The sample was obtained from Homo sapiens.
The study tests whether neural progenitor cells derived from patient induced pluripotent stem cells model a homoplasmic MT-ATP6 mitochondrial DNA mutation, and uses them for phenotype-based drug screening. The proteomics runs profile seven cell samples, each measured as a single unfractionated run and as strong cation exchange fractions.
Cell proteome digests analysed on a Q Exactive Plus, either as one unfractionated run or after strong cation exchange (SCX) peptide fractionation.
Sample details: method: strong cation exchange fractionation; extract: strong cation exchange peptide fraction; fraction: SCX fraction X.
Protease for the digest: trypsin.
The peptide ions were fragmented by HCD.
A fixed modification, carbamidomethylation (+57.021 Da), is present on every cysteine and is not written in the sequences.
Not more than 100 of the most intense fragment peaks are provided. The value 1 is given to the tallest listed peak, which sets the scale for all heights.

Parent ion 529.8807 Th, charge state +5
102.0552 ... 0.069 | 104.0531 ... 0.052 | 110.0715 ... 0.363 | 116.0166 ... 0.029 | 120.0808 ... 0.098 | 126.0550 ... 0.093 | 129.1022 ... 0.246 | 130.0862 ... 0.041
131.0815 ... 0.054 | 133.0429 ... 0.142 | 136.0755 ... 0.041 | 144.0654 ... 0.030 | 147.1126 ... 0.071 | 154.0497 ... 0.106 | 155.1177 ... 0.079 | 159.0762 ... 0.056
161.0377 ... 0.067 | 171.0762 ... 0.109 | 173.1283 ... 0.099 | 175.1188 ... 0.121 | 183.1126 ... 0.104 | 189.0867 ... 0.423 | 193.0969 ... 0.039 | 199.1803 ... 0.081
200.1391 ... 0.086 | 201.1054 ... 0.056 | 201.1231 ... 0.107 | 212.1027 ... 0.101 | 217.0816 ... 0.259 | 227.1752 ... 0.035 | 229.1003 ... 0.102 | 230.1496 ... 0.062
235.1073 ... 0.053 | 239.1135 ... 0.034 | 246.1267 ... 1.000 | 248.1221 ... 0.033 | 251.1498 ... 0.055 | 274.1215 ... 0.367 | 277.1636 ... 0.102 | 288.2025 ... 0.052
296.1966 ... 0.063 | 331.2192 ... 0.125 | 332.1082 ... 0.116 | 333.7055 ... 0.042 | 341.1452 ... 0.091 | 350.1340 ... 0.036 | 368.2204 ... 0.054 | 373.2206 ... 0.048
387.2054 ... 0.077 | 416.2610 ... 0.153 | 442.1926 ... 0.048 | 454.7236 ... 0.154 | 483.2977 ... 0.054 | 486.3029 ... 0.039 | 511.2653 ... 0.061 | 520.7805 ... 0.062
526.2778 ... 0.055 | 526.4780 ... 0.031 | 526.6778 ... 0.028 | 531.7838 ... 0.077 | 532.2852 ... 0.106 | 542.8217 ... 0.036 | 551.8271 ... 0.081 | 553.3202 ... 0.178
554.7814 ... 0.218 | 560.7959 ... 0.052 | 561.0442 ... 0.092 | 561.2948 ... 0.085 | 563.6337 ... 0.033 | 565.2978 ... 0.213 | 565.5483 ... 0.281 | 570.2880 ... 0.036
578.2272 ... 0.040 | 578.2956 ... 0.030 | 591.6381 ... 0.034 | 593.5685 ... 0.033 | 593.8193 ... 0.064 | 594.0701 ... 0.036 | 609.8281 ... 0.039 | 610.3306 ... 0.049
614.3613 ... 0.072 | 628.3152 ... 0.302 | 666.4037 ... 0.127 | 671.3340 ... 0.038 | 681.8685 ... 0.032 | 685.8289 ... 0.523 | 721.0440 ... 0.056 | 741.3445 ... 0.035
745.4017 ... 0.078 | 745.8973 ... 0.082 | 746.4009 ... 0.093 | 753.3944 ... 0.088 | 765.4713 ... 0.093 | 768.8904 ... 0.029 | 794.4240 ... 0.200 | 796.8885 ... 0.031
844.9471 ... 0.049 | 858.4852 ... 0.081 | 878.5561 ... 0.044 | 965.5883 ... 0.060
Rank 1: CIIPNETKTPGAMEHSLVLHQLR selected as M+1 (prob. 0.90)
Mods: only the fixed ones | Elemental formula: C114H190N34O34S2 | Calculated mass: 2643.3625 Da | Bond coverage: 16 of 22 | Protein's organism: Homo sapiens | Observed mass: 2644.367 Da (M+1 peak)
Peak labels: 102.0552 (E immonium) | 104.0531 (M immonium) | 110.0715 (H immonium) | 133.0429 (a1) | 175.1188 (y1) | 246.1267 (a2) | 274.1215 (b2) | 277.1636 (y4++) | 288.2025 (y2) | 333.7055 (y5++) | 341.1452 (int(PNE)) | 368.2204 (y9+++) | 387.2054 (b3) | 416.2610 (y3) | 442.1926 (int(PNET)) | 483.2977 (y8++) | 526.2778 (p-NH3^5) | 526.4780 (p-NH3^5 iso1) | 526.6778 (p-NH3^5 iso2) | 542.8217 (y9-H2O++) | 551.8271 (y9++) | 553.3202 (y4) | 563.6337 (y15+++) | 570.2880 (int(PNETK)) | 666.4037 (y5) | 671.3340 (int(PNETKT)) | 681.8685 (y11++) | 721.0440 (y19+++) | 745.8973 (y13++) | 746.4009 (y13++ iso1) | 753.3944 (y20+++) | 765.4713 (y6) | 794.4240 (y14++) | 844.9471 (y15++) | 878.5561 (y7) | 965.5883 (y8)